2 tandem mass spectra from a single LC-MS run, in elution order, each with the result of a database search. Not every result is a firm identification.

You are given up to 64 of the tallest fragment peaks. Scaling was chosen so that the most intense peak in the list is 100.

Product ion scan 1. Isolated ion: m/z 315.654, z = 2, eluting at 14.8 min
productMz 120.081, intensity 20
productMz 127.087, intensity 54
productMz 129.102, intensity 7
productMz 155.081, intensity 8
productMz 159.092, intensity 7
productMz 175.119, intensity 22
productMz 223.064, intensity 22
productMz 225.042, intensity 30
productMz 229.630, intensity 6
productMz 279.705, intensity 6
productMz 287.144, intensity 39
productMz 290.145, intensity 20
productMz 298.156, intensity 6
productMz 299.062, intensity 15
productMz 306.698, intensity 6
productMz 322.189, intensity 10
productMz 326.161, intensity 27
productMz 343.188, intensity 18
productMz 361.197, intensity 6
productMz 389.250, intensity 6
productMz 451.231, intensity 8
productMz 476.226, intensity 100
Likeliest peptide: no confident match

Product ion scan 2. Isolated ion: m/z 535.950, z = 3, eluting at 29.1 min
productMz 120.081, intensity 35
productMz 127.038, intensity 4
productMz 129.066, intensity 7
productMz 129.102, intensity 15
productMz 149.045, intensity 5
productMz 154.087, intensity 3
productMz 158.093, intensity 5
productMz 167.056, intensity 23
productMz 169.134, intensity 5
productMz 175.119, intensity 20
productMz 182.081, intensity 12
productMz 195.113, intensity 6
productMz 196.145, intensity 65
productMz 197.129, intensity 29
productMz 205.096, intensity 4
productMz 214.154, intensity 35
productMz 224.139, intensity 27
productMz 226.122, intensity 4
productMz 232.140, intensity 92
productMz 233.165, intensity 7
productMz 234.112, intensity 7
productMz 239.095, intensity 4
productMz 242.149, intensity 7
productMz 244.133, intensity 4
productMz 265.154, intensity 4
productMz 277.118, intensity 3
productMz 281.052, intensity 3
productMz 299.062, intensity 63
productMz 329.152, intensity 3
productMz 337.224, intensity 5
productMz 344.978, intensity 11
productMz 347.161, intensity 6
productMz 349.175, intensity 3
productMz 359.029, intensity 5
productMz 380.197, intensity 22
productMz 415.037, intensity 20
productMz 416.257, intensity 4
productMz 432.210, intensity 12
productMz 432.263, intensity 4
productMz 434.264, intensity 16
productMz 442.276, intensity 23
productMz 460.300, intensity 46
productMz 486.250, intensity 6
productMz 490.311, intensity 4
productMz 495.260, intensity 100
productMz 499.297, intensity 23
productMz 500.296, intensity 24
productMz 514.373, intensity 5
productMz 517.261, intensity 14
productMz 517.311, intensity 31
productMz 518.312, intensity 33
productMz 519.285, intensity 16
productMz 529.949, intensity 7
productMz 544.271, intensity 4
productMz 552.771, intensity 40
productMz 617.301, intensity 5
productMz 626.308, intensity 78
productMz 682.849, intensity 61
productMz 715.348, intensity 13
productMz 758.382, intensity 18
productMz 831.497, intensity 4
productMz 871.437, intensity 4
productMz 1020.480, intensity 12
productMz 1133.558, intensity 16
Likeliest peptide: QIIFDTGVTQRDGR
Estimated confidence: 99%
Matched intensity: 45%
Protein match: Multicopper oxidase abr1 (abr1, Q4WZB4)
Assignments: {"y1": 175.119, "y2": 232.140, "y9²⁺": 495.260, "y10²⁺": 552.771, "y11²⁺": 626.308, "y12²⁺": 682.849, "b2": 242.149, "y1-NH3": 158.093, "y6-NH3": 715.348, "y8-NH3": 871.437, "y11-H2O²⁺": 617.301, "b2-H2O": 224.139, "b3-H2O": 337.224, "a2": 214.154, "prec-H2O³⁺": 529.949, "imm F": 120.081}

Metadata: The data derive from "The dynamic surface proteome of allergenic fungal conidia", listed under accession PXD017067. Sample details: material: resting conidia. Protease used: trypsin. Source instrument: Q Exactive.